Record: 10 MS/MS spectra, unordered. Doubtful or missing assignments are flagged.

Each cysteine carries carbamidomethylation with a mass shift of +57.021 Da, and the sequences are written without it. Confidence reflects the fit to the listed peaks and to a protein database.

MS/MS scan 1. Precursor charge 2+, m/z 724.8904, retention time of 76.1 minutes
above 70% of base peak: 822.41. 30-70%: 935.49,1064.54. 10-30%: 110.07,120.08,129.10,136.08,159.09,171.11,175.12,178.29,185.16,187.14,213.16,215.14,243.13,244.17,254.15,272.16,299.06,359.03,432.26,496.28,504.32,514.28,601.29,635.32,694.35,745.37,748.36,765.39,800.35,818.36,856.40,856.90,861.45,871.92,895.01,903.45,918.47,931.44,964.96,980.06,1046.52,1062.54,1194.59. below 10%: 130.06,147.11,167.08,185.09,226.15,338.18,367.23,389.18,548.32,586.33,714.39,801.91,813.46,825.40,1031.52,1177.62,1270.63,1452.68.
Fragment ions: [(175.12, "y1 +R"), (432.26, "y4 +GLS"), (694.35, "y6 +FD"), (765.39, "y7 +A"), (822.41, "y8 +G"), (935.49, "y9 +L"), (1064.54, "y10 +E"), (1177.62, "y11 +L"), (171.11, "b2 +IG"), (272.16, "b3 +T"), (514.28, "b5 +LE"), (748.36, "y7-NH3"), (918.47, "y9-NH3"), (1046.52, "y10-H2O"), (254.15, "b3-H2O"), (367.23, "b4-H2O"), (496.28, "b5-H2O"), (244.17, "a3"), (187.14, "int. TL-CO"), (215.14, "int. TL"), (243.13, "int. LE"), (120.08, "F immonium")]
Proposed peptides: {"IGTLELGAFDGLSR": "almost certain"}
Monoisotopic mass: 1447.7671 Da | Share of listed intensity explained: 49% | Protein: Leucine-rich repeats and immunoglobulin-like domains protein 1 (LRIG1, Q96JA1) | Taxon: Homo sapiens | Stretches of unproven order: I1-G2, F9-D10, G11-S13

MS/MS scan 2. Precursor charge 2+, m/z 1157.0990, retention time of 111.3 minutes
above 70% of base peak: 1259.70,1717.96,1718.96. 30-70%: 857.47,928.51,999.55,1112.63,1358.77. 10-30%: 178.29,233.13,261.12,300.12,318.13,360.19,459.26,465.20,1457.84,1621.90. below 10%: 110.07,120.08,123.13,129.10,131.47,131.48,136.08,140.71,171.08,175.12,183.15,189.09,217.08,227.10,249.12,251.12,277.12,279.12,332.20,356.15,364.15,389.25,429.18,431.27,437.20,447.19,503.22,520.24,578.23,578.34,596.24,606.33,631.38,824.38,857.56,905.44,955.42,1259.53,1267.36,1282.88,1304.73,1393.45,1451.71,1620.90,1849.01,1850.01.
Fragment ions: [(175.12, "y1 +R"), (389.25, "y3 +TL"), (631.38, "y5 +LE"), (857.47, "y7 +PE"), (928.51, "y8 +A"), (999.55, "y9 +A"), (1112.63, "y10 +I"), (1259.70, "y11 +F"), (1358.77, "y12 +V"), (1457.84, "y13 +V"), (1620.90, "y14 +Y"), (1717.96, "y15 +P"), (1849.01, "y16 +M"), (189.09, "b2 +TS"), (318.13, "b3 +E"), (465.20, "b4 +F"), (596.24, "b5 +M"), (955.42, "b8 +PYV"), (171.08, "b2-H2O"), (300.12, "b3-H2O"), (447.19, "b4-H2O"), (578.23, "b5-H2O"), (437.20, "a4"), (217.08, "int. SE"), (227.10, "int. PE"), (233.13, "int. PY-CO"), (249.12, "int. EF-CO"), (251.12, "int. FM-CO"), (261.12, "int. PY"), (277.12, "int. EF"), (279.12, "int. FM"), (332.20, "int. FIA"), (360.19, "int. PYV"), (364.15, "int. SEF"), (431.27, "int. VFIA"), (459.26, "int. PYVV"), (606.33, "int. PYVVF"), (120.08, "F immonium"), (136.08, "Y immonium"), (1621.90, "y14 iso1"), (1718.96, "y15 iso1"), (1850.01, "y16 iso1")]
Proposed peptides: {"TSEFMPYVVFIAAPELETLR": "almost certain"}
Monoisotopic mass: 2312.1763 Da | Share of listed intensity explained: 89% | Protein: Protein PALS2 (PALS2, Q9NZW5) | Taxon: Homo sapiens | Stretches of unproven order: T1-S2, P14-E15, L16-E17, T18-L19

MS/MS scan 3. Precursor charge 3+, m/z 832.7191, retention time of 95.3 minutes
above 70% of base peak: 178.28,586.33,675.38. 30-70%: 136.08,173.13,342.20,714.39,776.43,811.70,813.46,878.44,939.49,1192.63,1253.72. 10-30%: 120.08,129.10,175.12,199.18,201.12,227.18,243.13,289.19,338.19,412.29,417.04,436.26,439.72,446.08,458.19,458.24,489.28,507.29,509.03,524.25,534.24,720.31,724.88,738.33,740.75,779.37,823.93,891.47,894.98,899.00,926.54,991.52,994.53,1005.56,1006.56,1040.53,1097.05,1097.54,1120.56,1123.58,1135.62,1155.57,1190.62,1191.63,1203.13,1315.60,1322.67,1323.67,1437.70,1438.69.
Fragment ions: [(289.19, "y3 +AAK"), (436.26, "y4 +F"), (507.29, "y5 +A"), (675.38, "y7 +PA"), (338.19, "y7++"), (776.43, "y8 +T"), (939.49, "y9 +Y"), (1040.53, "y10 +T"), (1155.57, "y11 +D"), (1315.60, "y12 +C"), (201.12, "b2 +SL"), (738.33, "b6"), (129.10, "y1-H2O"), (534.24, "b5-H2O"), (720.31, "b6-H2O"), (173.13, "a2"), (458.24, "int. PAAFA"), (120.08, "F immonium"), (136.08, "Y immonium")]
Proposed peptides: {"SLMGYWLMAQCDTYTPAAFAAK": "almost certain"}
Monoisotopic mass: 2495.1324 Da | Share of listed intensity explained: 33% | Protein: E3 ubiquitin-protein ligase listerin (LTN1, O94822) | Taxon: Homo sapiens | Stretches of unproven order: S1-L2, M3-W6, L7-Q10, P16-A17, A20-K22

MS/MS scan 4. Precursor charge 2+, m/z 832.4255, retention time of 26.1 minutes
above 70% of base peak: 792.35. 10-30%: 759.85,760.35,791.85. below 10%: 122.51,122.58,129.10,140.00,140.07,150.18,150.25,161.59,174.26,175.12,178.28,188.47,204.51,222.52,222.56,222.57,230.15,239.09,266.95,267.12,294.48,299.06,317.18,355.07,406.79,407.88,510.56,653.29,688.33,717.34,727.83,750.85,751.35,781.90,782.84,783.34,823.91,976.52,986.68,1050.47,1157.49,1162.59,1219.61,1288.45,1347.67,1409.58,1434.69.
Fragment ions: [(175.12, "y1 +R"), (976.52, "y9"), (1162.59, "y11 +GE"), (1219.61, "y12 +G"), (1347.67, "y13 +Q"), (1434.69, "y14 +S"), (781.90, "y15++ +K"), (230.15, "b2 +TK"), (317.18, "b3 +S"), (688.33, "b7"), (823.91, "prec-NH3++")]
Proposed peptides: {"TKSQGGEPTYNVAVGR": "highly likely"}
Monoisotopic mass: 1662.8325 Da | Share of listed intensity explained: 12% | Protein: Profilin-2 (PFN2, P35080) | Taxon: Homo sapiens | Stretches of unproven order: G6-E7, P8-G15

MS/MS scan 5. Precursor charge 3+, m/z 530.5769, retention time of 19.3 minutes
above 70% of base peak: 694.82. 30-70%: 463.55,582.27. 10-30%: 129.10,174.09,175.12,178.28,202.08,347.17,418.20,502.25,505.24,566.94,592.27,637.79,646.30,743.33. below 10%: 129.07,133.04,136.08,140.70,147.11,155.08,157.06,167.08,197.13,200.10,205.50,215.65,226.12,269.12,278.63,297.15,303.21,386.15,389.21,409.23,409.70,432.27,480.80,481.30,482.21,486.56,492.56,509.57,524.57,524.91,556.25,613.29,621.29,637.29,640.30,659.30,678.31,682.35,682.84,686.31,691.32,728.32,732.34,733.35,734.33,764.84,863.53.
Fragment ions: [(175.12, "y1 +R"), (215.65, "y3++ +VR"), (389.21, "y6++ +SME"), (502.25, "y8++ +PE"), (582.27, "y9++ +C"), (646.30, "y10++ +Q"), (694.82, "y11++ +P"), (463.55, "y11+++"), (492.56, "y12+++ +S"), (202.08, "b2 +NS"), (637.29, "y10-H2O++"), (637.79, "y10-NH3++"), (686.31, "y11-NH3++"), (174.09, "a2"), (524.57, "prec-H2O+++"), (226.12, "int. PQ"), (386.15, "int. PQC"), (133.04, "C(cam) immonium")]
Proposed peptides: {"NSPQCPESMEVRR": "almost certain"}
Monoisotopic mass: 1588.7086 Da | Share of listed intensity explained: 53% | Protein: Lipopolysaccharide-responsive and beige-like anchor protein (LRBA, P50851) | Taxon: Homo sapiens | Stretches of unproven order: P6-E7, S8-E10, V11-R12

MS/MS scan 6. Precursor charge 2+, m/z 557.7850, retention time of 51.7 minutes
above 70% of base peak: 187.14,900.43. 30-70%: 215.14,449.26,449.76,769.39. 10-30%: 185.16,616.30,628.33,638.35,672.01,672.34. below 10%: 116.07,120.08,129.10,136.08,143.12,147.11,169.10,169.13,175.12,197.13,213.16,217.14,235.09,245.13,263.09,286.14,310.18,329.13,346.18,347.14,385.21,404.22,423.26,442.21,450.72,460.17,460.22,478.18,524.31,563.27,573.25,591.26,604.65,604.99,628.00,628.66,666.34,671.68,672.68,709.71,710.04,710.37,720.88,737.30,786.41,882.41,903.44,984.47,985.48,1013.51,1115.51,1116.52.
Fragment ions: [(147.11, "y1 +K"), (310.18, "y2 +Y"), (423.26, "y3 +L"), (524.31, "y4 +T"), (638.35, "y5 +N"), (769.39, "y6 +M"), (900.43, "y7 +M"), (450.72, "y7++"), (1013.51, "y8 +L"), (215.14, "b2 +TL"), (346.18, "b3 +M"), (591.26, "b5 +MN"), (129.10, "y1-H2O"), (442.21, "y7-NH3++"), (197.13, "b2-H2O"), (573.25, "b5-H2O"), (187.14, "a2"), (563.27, "a5"), (217.14, "int. LM-CO"), (235.09, "int. MM-CO"), (245.13, "int. LM"), (263.09, "int. MM"), (329.13, "int. MNT-H2O"), (347.14, "int. MNT"), (460.22, "int. MNTL"), (478.18, "int. MMNT"), (136.08, "Y immonium")]
Proposed peptides: {"TLMMNTLYK": "almost certain"}
Monoisotopic mass: 1113.5562 Da | Share of listed intensity explained: 54% | Protein: Inner nuclear membrane protein Man1 (LEMD3, Q9Y2U8) | Taxon: Homo sapiens | Stretches of unproven order: none

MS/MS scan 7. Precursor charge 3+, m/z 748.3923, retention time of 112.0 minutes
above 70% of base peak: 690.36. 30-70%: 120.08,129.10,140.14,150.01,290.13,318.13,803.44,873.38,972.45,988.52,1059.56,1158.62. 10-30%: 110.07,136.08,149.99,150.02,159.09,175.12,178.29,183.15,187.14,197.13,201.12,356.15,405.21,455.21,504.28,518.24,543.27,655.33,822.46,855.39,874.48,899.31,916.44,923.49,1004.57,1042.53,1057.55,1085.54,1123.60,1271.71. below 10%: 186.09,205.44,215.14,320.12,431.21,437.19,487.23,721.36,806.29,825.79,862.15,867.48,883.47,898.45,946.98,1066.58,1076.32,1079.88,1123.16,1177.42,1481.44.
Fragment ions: [(175.12, "y1 +R"), (405.21, "y3 +TE"), (504.28, "y4 +V"), (690.36, "y5 +W"), (803.44, "y6 +L"), (874.48, "y7 +A"), (988.52, "y8 +N"), (1059.56, "y9 +A"), (1158.62, "y10 +V"), (1271.71, "y11 +L"), (318.13, "b2 +MW"), (431.21, "b3 +L"), (518.24, "b4 +S"), (873.38, "b7 +PEE"), (972.45, "b8 +V"), (1085.54, "b9 +L"), (1042.53, "y9-NH3"), (290.13, "a2"), (186.09, "int. AN"), (201.12, "int. LS"), (356.15, "int. PEE"), (455.21, "int. PEEV"), (159.09, "W immonium")]
Proposed peptides: {"MWLSPEEVLVANALWVTER": "almost certain"}
Monoisotopic mass: 2242.1456 Da | Share of listed intensity explained: 56% | Protein: TBC1 domain family member 9B (TBC1D9B, Q66K14) | Taxon: Homo sapiens | Stretches of unproven order: M1-W2, P5-E7, T17-E18

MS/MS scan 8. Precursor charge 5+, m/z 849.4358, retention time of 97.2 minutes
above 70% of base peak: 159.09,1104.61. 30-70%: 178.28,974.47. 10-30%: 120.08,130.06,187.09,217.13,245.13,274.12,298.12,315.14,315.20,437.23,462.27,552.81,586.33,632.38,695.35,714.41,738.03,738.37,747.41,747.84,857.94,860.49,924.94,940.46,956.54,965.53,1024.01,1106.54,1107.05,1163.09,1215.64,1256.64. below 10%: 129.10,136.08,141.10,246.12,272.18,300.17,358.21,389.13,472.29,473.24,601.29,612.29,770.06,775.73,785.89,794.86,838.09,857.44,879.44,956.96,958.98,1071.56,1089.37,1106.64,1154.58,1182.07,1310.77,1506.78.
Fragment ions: [(315.20, "y3 +PAK"), (462.27, "y4 +F"), (632.38, "y6 +GI"), (747.41, "y7 +D"), (860.49, "y8 +L"), (1104.61, "y10 +PF"), (552.81, "y10++"), (300.17, "b2 +IW"), (437.23, "b3 +H"), (1071.56, "b9"), (857.44, "b14++"), (1106.54, "b19++"), (738.03, "b19+++"), (1163.09, "b20++ +L"), (775.73, "b20+++"), (129.10, "y1-H2O"), (1215.64, "y11-NH3"), (1256.64, "y22-H2O++"), (940.46, "b8-H2O"), (1154.58, "b20-NH3++"), (272.18, "a2"), (217.13, "int. PF-CO"), (245.13, "int. PF"), (246.12, "int. SW-CO"), (274.12, "int. SW"), (315.14, "int. WQ"), (358.21, "int. PFL"), (473.24, "int. PFLD"), (612.29, "int. PSNAEL"), (120.08, "F immonium"), (136.08, "Y immonium"), (159.09, "W immonium"), (738.37, "b19+++ iso1"), (857.94, "b14++ iso1"), (1107.05, "b19++ iso1")]
Proposed peptides: {"IWHYTGSILHKYDVPSNAELWQVSWQPFLDGIFPAK": "highly likely"}
Monoisotopic mass: 4242.1367 Da | Share of listed intensity explained: 64% | Protein: Eukaryotic translation initiation factor 2A (EIF2A, Q9BY44) | Taxon: Homo sapiens | Stretches of unproven order: I1-W2, Y4-L9, H10-V14, P15-E19, W21-Q26, P27-F28, G31-I32, P34-K36

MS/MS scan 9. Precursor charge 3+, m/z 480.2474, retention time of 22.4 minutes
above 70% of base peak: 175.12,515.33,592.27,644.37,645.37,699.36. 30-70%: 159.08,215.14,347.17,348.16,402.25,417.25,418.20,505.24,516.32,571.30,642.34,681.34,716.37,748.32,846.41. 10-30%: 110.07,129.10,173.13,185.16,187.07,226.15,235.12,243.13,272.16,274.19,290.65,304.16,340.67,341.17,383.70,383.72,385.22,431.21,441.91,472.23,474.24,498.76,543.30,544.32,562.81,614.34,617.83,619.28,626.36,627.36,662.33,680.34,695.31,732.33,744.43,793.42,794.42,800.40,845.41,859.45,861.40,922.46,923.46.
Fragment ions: [(175.12, "y1 +R"), (304.16, "y2 +E"), (417.25, "y3 +L"), (516.32, "y4 +V"), (744.43, "y6 +VE"), (859.45, "y7 +D"), (498.76, "y8++ +H"), (562.81, "y9++ +K"), (441.91, "y11+++ +AQ"), (187.07, "b2 +DA"), (290.65, "b5++ +QKH"), (695.31, "b6 +D"), (348.16, "b6++"), (617.83, "y10-H2O++"), (159.08, "a2"), (474.24, "prec-H2O+++"), (110.07, "H immonium")]
Proposed peptides: {"DAQKHDVEVLER": "almost certain"}
Monoisotopic mass: 1437.7212 Da | Share of listed intensity explained: 24% | Protein: Aspartate beta-hydroxylase domain-containing protein 2 (ASPHD2, Q6ICH7) | Taxon: Homo sapiens | Stretches of unproven order: V7-E8

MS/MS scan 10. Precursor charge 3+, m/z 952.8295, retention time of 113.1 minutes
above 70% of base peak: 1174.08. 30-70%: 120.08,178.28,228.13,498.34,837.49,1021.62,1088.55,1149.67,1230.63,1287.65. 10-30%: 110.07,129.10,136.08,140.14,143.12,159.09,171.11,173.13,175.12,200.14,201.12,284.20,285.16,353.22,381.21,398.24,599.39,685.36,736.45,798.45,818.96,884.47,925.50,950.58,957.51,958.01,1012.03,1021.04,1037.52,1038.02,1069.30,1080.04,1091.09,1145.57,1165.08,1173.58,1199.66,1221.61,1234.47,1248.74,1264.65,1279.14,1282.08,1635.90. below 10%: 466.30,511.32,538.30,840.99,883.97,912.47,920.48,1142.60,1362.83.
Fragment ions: [(175.12, "y1 +R"), (498.34, "y4 +PIL"), (599.39, "y5 +T"), (736.45, "y6 +H"), (837.49, "y7 +T"), (950.58, "y8 +L"), (1021.62, "y9 +A"), (1149.67, "y10 +Q"), (1248.74, "y11 +V"), (1635.90, "y14 +NCI"), (883.97, "y15++ +M"), (957.51, "y16++ +F"), (1037.52, "y17++ +C"), (1173.58, "y20++ +GNT"), (171.11, "b2 +GL"), (284.20, "b3 +I"), (398.24, "b4 +N"), (511.32, "b5 +L"), (1165.08, "y20-NH3++"), (1221.61, "y21-NH3++"), (381.21, "b4-NH3"), (143.12, "a2"), (200.14, "int. IN-CO"), (228.13, "int. IN"), (285.16, "int. NLG"), (110.07, "H immonium"), (120.08, "F immonium"), (884.47, "y15++ iso1"), (958.01, "y16++ iso1"), (1038.02, "y17++ iso1")]
Proposed peptides: {"GLINLGNTCFMNCIVQALTHTPILR": "about even", "GLINLGNTCFMNCIVQALTHTPLLR": "about even"}

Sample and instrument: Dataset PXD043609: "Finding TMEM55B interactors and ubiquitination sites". The sample comes from Homo sapiens. The digestion used trypsin. Spectra from Orbitrap Fusion Lumos, fragmentation method HCD.